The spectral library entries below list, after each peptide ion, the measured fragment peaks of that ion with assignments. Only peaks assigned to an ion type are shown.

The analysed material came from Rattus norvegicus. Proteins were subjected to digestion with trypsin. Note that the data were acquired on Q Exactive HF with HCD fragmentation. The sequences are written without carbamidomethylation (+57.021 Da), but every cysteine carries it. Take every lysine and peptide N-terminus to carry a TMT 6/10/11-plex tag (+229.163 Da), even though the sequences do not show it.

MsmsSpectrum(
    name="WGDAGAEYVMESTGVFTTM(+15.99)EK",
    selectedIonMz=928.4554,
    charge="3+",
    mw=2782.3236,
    mz_array=np.array([1474.741, 1345.691, 1281.691, 1258.657, 1194.659, 1157.610, 1100.585, 1093.619, 1036.591, 1001.519, 937.520, 854.450, 790.454, 753.402, 689.405, 652.355, 588.356, 505.319, 501.264, 492.253, 377.206, 376.276, 230.171, 136.076, 120.081, 102.055]),
    intensity_array=np.array([5, 8, 6, 6, 5, 21, 9, 16, 6, 48, 32, 37, 24, 30, 18, 20, 13, 34, 5, 4, 6, 34, 17, 100, 8, 8]),
    assignment=["y11", "y10", "y10-CH4SO", "y9", "y9-CH4SO", "y8", "y7", "y8-CH4SO", "y7-CH4SO", "y6", "y6-CH4SO", "y5", "y5-CH4SO", "y4", "y4-CH4SO", "y3", "y3-CH4SO", "y2", "y6^2+", "y6-H2O^2+", "y4^2+", "y1", "intact tag", "imm(Y)", "imm(F)", "imm(E)"]
)
How sure: 90%

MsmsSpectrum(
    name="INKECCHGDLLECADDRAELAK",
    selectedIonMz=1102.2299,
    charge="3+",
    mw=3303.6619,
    mz_array=np.array([2389.083, 2274.087, 1927.963, 1572.776, 1481.715, 1400.715, 1373.129, 1195.053, 1137.531, 1096.556, 1096.226, 1031.612, 1021.509, 988.144, 964.492, 952.996, 943.608, 916.586, 899.974, 866.960, 843.424, 814.557, 810.416, 786.889, 760.469, 753.875, 700.859, 689.351, 609.336, 573.822, 560.396, 516.306, 458.793, 447.314, 376.276, 343.257, 230.170]),
    intensity_array=np.array([9, 13, 6, 34, 8, 7, 9, 8, 8, 86, 36, 14, 6, 9, 7, 9, 11, 10, 8, 82, 9, 6, 5, 16, 11, 7, 5, 29, 5, 8, 17, 100, 89, 7, 15, 11, 30]),
    assignment=["b16", "b15", "b12", "b9", "y21^2+", "b7", "b19^2+", "b16^2+", "b15^2+", "precursor-NH3^3+", "precursor-H2O^3+", "y7", "y16^2+", "y21^3+", "b12^2+", "y15^2+", "b4", "y6", "b11^2+", "y13^2+", "b10^2+", "b3", "y12^2+", "b9^2+", "y5", "y11^2+", "b7^2+", "y10^2+", "y9^2+", "y8^2+", "y3", "y7^2+", "y6^2+", "y2", "y1", "b1", "intact tag"]
)
How sure: 99%

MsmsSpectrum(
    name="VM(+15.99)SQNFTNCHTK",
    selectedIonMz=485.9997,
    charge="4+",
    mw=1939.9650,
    mz_array=np.array([888.450, 805.408, 625.816, 617.298, 614.385, 568.788, 563.305, 545.295, 495.259, 476.275, 444.731, 412.277, 387.713, 376.276, 329.239, 307.696, 301.245, 298.690, 230.171, 120.081, 110.072, 101.072]),
    intensity_array=np.array([11, 9, 17, 18, 24, 24, 15, 9, 34, 85, 10, 11, 15, 100, 65, 9, 13, 11, 70, 48, 67, 17]),
    assignment=["y5", "b5", "y8^2+", "y8-NH3^2+", "y3", "y7^2+", "b3", "b3-H2O", "y6^2+", "b2", "y5^2+", "b2-CH4SO", "y4^2+", "y1", "b1", "y3^2+", "a1", "y3-H2O^2+", "intact tag", "imm(F)", "imm(H)", "imm(Q)"]
)
How sure: 99%